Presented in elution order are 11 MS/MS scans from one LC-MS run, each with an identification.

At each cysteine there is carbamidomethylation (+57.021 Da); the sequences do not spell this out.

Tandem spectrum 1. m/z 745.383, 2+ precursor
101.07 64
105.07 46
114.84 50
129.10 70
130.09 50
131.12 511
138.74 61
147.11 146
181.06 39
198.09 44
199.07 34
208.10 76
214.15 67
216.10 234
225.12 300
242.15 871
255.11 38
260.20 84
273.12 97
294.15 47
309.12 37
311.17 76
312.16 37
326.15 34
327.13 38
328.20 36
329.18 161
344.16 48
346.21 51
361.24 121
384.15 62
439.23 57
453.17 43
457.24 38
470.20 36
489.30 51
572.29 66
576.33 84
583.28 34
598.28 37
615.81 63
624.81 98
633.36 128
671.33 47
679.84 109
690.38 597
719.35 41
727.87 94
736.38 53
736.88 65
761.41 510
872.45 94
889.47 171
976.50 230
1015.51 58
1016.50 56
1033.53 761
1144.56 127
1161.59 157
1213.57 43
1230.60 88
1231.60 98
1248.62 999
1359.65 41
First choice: LQSQGSQAGGSQTLK
Match probability: 99%
Chemical formula: C60H104N20O24
Share of listed intensity explained: 84%
Observed mass: 1488.751 Da
Identified fragments:
y1+: 147.11
y2+: 260.20
y3+: 361.24
y4+: 489.30
y5+: 576.33
y6+: 633.36
y7+: 690.38
y8+: 761.41
y9+: 889.47
y10+: 976.50
y11+: 1033.53
y12+: 1161.59
y13+: 1248.62
y13++: 624.81
b2+: 242.15
b3+: 329.18
b4+: 457.24
y1-H2O+: 129.10
y1-NH3+: 130.09
y9-NH3+: 872.45
y11-H2O+: 1015.51
y11-NH3+: 1016.50
y12-NH3+: 1144.56
y12-H2O++: 572.29
y13-H2O+: 1230.60
y13-NH3+: 1231.60
y13-H2O++: 615.81
y14-NH3+: 1359.65
y14-H2O++: 679.84
b2-NH3+: 225.12
b3-H2O+: 311.17
b3-NH3+: 312.16
b4-H2O+: 439.23
b6-H2O+: 583.28
a2+: 214.15
precursor-H2O++: 736.38
precursor-NH3++: 736.88
int QS-H2O: 198.09
int QS: 216.10
int SQG-H2O: 255.11
int SQG: 273.12
int QSQ-H2O: 326.15
int QSQ: 344.16
Q immonium: 101.07

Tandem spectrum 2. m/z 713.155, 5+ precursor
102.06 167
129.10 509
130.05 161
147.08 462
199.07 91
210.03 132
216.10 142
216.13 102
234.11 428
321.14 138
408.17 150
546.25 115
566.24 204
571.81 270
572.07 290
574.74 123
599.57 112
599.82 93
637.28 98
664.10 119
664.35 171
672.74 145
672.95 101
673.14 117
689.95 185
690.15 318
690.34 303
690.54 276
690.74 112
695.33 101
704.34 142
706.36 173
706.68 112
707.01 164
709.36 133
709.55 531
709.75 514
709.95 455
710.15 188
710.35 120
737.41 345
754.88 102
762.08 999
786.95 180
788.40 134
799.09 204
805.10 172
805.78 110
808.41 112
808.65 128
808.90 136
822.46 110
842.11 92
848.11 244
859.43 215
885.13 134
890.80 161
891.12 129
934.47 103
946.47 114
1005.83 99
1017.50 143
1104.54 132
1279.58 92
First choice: DSKSQSEEQEEPAKTDQAVSKDRNAEEKKRL selected as M+1
Match probability: 90%
Chemical formula: C144H242N46O59
Share of listed intensity explained: 43%
Observed mass: 3560.739 Da (M+1 peak)
Identified fragments:
y12++: 737.41
y13++: 786.95
y14++: 822.46
y20+++: 762.08
y21+++: 805.10
y22+++: 848.11
y23+++: 890.80
y26+++: 1005.83
y30^5: 689.95
b5+: 546.25
b10++: 574.74
precursor-NH3^5: 709.55
E immonium: 102.06
y30^5 isotope: 690.15
y30^5 2nd isotope: 690.34
y30^5 3rd isotope: 690.54
precursor-NH3^5 isotope: 709.75
precursor-NH3^5 2nd isotope: 709.95
precursor-NH3^5 3rd isotope: 710.15

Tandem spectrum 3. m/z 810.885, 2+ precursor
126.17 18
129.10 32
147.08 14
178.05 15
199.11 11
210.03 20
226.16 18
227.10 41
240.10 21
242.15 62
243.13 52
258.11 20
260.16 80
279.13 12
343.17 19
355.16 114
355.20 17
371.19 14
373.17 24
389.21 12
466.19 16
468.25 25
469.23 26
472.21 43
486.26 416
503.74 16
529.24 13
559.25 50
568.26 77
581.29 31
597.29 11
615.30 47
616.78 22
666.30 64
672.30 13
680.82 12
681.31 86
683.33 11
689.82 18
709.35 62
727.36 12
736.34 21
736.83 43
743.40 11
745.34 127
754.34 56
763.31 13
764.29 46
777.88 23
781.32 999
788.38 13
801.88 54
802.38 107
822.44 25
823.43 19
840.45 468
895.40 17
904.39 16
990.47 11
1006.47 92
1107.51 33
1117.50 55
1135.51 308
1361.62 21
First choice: RGEEGHDPKEPEQL
Match probability: 99%
Chemical formula: C67H105N21O26
Share of listed intensity explained: 92%
Observed mass: 1619.755 Da
Identified fragments:
y2+: 260.16
y3+: 389.21
y4+: 486.26
y5+: 615.30
y6+: 743.40
y7+: 840.45
b3+: 343.17
b4+: 472.21
b5+: 529.24
b6+: 666.30
b7+: 781.32
b9+: 1006.47
b9++: 503.74
b10+: 1135.51
b10++: 568.26
b11++: 616.78
b12+: 1361.62
b12++: 681.31
b13++: 745.34
y2-H2O+: 242.15
y2-NH3+: 243.13
y3-H2O+: 371.19
y4-H2O+: 468.25
y4-NH3+: 469.23
y5-H2O+: 597.29
y7-H2O+: 822.44
y7-NH3+: 823.43
b7-H2O+: 763.31
b7-NH3+: 764.29
b10-H2O+: 1117.50
b10-H2O++: 559.25
b12-H2O++: 672.30
b13-H2O++: 736.34
b13-NH3++: 736.83
a10+: 1107.51
precursor-H2O++: 801.88
precursor-NH3++: 802.38
int EP-CO: 199.11
int PK: 226.16
int EP: 227.10
int EQ-H2O: 240.10
int EQ: 258.11
int PEQ: 355.16
int PKE: 355.20
int PKEPE: 581.29
int PKEPEQ: 709.35

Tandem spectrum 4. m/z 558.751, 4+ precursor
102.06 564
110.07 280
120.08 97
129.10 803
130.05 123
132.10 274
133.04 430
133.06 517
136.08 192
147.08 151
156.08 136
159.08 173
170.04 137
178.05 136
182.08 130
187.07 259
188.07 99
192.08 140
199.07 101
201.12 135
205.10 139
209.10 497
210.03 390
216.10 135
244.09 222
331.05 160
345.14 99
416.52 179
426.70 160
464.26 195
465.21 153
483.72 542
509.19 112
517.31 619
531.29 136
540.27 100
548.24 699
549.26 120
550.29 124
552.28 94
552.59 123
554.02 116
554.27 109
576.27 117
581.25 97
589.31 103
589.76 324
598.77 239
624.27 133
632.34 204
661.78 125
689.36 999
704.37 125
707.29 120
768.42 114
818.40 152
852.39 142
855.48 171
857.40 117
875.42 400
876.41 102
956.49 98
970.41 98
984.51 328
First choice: AHGSRDEVNETCGEGDGRTAL selected as M+1
Match probability: 99%
Chemical formula: C86H139N31O37S
Share of listed intensity explained: 52%
Observed mass: 2230.975 Da (M+1 peak)
Identified fragments:
y1+: 132.10
y5+: 517.31
y6+: 632.34
y7+: 689.36
y8+: 818.40
y9+: 875.42
b2+: 209.10
b8+: 852.39
b8++: 426.70
b9++: 483.72
b10++: 548.24
b11++: 598.77
y12-H2O++: 624.27
b11-H2O++: 589.76
int GE-CO: 159.08
int GE: 187.07
int NE-CO: 216.10
int NE: 244.09
int NET: 345.14
E immonium: 102.06
H immonium: 110.07
C(cam) immonium: 133.04

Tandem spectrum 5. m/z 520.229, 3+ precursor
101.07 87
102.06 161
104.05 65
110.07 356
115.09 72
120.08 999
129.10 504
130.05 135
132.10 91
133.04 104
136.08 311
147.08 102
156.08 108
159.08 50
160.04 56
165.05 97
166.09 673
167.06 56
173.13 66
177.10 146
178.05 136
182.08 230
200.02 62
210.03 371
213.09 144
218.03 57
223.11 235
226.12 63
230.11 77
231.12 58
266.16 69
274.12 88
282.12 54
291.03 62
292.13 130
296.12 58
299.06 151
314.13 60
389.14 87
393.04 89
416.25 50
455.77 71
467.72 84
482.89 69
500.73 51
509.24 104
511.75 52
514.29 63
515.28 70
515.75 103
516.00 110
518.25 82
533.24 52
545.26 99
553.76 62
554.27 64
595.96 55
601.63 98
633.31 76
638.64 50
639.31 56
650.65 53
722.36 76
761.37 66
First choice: KHTGPNSPDTAN[Deamidated]DGF
Match probability: 95%
Chemical formula: C65H95N19O26
Share of listed intensity explained: 35%
Observed mass: 1557.665 Da
Identified fragments:
y1+: 166.09
y2+: 223.11
b2+: 266.16
b7+: 722.36
b9++: 467.72
b10++: 518.25
b11++: 553.76
b10-H2O++: 509.24
int PDT-H2O: 296.12
int PDT: 314.13
H immonium: 110.07
F immonium: 120.08
b11++ isotope: 554.27

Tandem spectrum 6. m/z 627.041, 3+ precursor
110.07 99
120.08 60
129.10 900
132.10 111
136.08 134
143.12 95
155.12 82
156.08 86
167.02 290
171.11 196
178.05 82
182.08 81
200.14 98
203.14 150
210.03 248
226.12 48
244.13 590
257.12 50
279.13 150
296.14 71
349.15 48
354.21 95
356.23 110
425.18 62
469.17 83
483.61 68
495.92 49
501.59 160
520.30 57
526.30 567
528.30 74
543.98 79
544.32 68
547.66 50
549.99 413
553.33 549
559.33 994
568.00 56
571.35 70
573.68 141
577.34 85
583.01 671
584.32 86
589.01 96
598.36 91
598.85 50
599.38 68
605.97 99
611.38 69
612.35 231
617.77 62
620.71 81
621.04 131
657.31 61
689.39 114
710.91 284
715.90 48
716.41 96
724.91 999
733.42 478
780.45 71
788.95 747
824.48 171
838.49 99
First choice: QLRGEAGKRQVPGAKVAL selected as M+1
Match probability: 90%
Chemical formula: C81H144N28O23
Share of listed intensity explained: 26%
Observed mass: 1878.101 Da (M+1 peak)
Identified fragments:
y1+: 132.10
y2+: 203.14
b5+: 584.32
b11++: 612.35
b13++: 689.39
b14++: 724.91
b15++: 788.95
b16++: 838.49
b14-H2O++: 715.90
b15-NH3++: 780.45
precursor-H2O+++: 620.71
precursor-NH3+++: 621.04
int PGA: 226.12
int PGAK: 354.21
int GAKV: 356.23
b14-H2O++ isotope: 716.41

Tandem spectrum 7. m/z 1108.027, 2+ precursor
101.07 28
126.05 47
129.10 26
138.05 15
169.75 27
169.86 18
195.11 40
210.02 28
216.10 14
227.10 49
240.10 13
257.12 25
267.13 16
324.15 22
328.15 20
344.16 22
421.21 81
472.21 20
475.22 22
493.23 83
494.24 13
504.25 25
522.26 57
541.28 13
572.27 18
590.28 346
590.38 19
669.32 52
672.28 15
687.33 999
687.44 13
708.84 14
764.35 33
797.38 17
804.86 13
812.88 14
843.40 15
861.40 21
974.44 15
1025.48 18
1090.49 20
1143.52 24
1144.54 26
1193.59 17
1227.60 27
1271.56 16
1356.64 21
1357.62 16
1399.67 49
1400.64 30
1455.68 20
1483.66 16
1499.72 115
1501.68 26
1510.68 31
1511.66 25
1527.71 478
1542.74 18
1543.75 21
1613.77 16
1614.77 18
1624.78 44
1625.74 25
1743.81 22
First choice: TNQQEASVERQQQPPPETF selected as M+1
Match probability: 99%
Chemical formula: C93H144N28O35
Share of listed intensity explained: 84%
Observed mass: 2214.039 Da (M+1 peak)
Identified fragments:
y2+: 267.13
y4+: 493.23
y5+: 590.28
y6+: 687.33
y10+: 1227.60
y11+: 1356.64
y13+: 1542.74
y14+: 1613.77
b2+: 216.10
b3+: 344.16
b4+: 472.21
b6+: 672.28
b10+: 1143.52
b10++: 572.27
b12+: 1399.67
b13+: 1527.71
b13++: 764.35
b14+: 1624.78
b14++: 812.88
b15++: 861.40
b17++: 974.44
y4-H2O+: 475.22
y6-H2O+: 669.32
y7-H2O+: 797.38
b13-NH3+: 1510.68
a13+: 1499.72
int PP: 195.11
int PE: 227.10
int QQ: 257.12
int PPE: 324.15
int PET: 328.15
int PPPE: 421.21
int PPPET: 522.26
int RQQQ: 541.28
Q immonium: 101.07
y13+ isotope: 1543.75
y14+ isotope: 1614.77

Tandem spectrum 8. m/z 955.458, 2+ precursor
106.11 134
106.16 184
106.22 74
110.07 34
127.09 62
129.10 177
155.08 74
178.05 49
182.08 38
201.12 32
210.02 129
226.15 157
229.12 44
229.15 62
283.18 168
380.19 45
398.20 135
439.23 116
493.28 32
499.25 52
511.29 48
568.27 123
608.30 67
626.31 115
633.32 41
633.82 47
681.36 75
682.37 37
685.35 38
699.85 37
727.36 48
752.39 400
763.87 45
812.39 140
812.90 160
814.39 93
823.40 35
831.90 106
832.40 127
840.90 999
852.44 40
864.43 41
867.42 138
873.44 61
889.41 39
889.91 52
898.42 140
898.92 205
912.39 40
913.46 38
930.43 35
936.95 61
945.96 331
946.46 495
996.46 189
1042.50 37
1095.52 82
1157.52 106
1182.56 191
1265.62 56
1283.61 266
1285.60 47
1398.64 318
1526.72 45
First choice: IDGPKDTSVEDALERTY selected as M+1
Match probability: 90%
Chemical formula: C81H129N21O32
Share of listed intensity explained: 80%
Observed mass: 1908.901 Da (M+1 peak)
Identified fragments:
y1+: 182.08
y3+: 439.23
y4+: 568.27
y5+: 681.36
y6+: 752.39
y7+: 867.42
y8+: 996.46
y9+: 1095.52
y10+: 1182.56
y11+: 1283.61
y12+: 1398.64
y13+: 1526.72
y13++: 763.87
y14++: 812.39
y15++: 840.90
y16++: 898.42
b2+: 229.12
b5+: 511.29
b6+: 626.31
b7+: 727.36
b8+: 814.39
b9+: 913.46
b10+: 1042.50
b11+: 1157.52
b16++: 864.43
y15-H2O++: 831.90
y15-NH3++: 832.40
y16-H2O++: 889.41
y16-NH3++: 889.91
b5-H2O+: 493.28
b6-H2O+: 608.30
a2+: 201.12
precursor-H2O++: 945.96
precursor-NH3++: 946.46
int GP-CO: 127.09
int GP: 155.08
int PK: 226.15
int GPK: 283.18
int DGPK: 398.20
y14++ isotope: 812.90
y16++ isotope: 898.92

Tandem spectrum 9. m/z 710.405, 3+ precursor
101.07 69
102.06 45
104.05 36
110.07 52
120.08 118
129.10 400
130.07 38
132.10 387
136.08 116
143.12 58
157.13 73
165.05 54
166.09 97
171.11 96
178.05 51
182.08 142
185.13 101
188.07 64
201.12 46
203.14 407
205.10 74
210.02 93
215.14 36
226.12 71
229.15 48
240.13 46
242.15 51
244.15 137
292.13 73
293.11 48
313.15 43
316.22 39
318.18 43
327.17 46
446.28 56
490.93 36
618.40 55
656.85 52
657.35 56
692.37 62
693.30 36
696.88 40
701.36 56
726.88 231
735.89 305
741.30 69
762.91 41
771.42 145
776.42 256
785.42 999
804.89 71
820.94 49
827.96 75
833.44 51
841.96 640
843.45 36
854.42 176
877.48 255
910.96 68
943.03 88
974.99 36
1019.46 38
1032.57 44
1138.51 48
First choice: KEVGRKPPTFGDASVIALEL selected as M+2
Match probability: 90%
Chemical formula: C96H159N25O29
Share of listed intensity explained: 50%
Observed mass: 2128.193 Da (M+2 peak)
Identified fragments:
y1+: 132.10
b12++: 656.85
b13++: 692.37
b14++: 735.89
b15++: 785.42
b16++: 841.96
b17++: 877.48
b2-H2O+: 240.13
b14-H2O++: 726.88
b15-H2O++: 776.42
b16-NH3++: 833.44
int IA-CO: 157.13
int IA: 185.13
int FG: 205.10
E immonium: 102.06
F immonium: 120.08
b12++ isotope: 657.35

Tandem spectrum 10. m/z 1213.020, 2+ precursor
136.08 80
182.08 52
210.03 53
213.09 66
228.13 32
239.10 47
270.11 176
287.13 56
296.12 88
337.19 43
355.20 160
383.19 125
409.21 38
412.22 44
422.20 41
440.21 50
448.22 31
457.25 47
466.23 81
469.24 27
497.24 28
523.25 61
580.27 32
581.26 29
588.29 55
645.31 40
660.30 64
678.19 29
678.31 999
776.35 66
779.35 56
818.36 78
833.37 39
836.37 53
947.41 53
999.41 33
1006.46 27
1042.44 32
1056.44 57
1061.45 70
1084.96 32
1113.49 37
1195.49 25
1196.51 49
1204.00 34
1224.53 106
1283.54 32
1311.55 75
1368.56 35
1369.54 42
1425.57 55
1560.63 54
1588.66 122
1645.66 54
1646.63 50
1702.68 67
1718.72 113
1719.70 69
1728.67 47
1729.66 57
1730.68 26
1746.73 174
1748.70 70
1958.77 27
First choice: GSVGRMGMGNNYSGGYGTPDGLGGY selected as M+1
Match probability: 99%
Chemical formula: C101H150N30O36S2
Share of listed intensity explained: 73%
Observed mass: 2424.025 Da (M+1 peak)
Identified fragments:
y1+: 182.08
y2+: 239.10
y3+: 296.12
y4+: 409.21
y5+: 466.23
y6+: 581.26
y7+: 678.31
y8+: 779.35
y9+: 836.37
y11+: 1056.44
y12+: 1113.49
b5+: 457.25
b6+: 588.29
b7+: 645.31
b8+: 776.35
b9+: 833.37
b10+: 947.41
b11+: 1061.45
b12+: 1224.53
b13+: 1311.55
b14+: 1368.56
b15+: 1425.57
b16+: 1588.66
b17+: 1645.66
b18+: 1746.73
y7-H2O+: 660.30
y9-H2O+: 818.36
b21-H2O++: 999.41
b23-NH3++: 1084.96
a18+: 1718.72
precursor-NH3++: 1204.00
int PD: 213.09
int GLG: 228.13
int PDG: 270.11
int PDGL: 383.19
int PDGLG: 440.21
int PDGLGG: 497.24
Y immonium: 136.08

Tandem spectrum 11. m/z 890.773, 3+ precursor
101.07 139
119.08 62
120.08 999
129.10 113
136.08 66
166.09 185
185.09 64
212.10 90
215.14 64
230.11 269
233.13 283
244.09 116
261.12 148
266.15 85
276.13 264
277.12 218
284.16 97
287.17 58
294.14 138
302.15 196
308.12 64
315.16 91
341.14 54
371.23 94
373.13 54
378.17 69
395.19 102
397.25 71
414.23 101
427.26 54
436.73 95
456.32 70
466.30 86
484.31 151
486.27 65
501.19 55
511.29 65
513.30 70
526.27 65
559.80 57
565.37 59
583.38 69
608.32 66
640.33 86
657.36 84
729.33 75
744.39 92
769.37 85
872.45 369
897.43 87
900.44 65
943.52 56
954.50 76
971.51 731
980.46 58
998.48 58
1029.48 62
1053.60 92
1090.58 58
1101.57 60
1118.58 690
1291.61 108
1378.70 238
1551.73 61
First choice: KGQLTTDQVFPYPSVLNEEQTQF selected as M+1
Match probability: 90%
Chemical formula: C120H181N29O40
Share of listed intensity explained: 75%
Observed mass: 2669.297 Da (M+1 peak)
Identified fragments:
y1+: 166.09
y2+: 294.14
y3+: 395.19
y11+: 1291.61
y13+: 1551.73
b7+: 744.39
b8+: 872.45
b8++: 436.73
b9+: 971.51
b10+: 1118.58
b10++: 559.80
b11++: 608.32
b12+: 1378.70
y2-H2O+: 276.13
y2-NH3+: 277.12
y3-NH3+: 378.17
b5-NH3+: 511.29
a9+: 943.52
int PS: 185.09
int QT-H2O: 212.10
int LT: 215.14
int QT: 230.11
int PY-CO: 233.13
int DQ: 244.09
int PY: 261.12
int PSV-H2O: 266.15
int PSV: 284.16
int NEE: 373.13
int PSVL: 397.25
int SVLN: 414.23
int NEEQ: 501.19
int PSVLNE: 640.33
int PYPSVL: 657.36
Q immonium: 101.07
F immonium: 120.08
Y immonium: 136.08

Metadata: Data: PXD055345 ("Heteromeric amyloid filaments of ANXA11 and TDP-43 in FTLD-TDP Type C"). Species: Homo sapiens. The sample: material: prefrontal cortex, sarkosyl-insoluble filament extract; clinical group: FTLD-TDP type C; extract: sarkosyl-insoluble, chymotrypsin digest; fraction: 1. Proteins were cut into peptides with chymotrypsin. Mass spectrometer: Q Exactive Plus. Fragmentation method: HCD.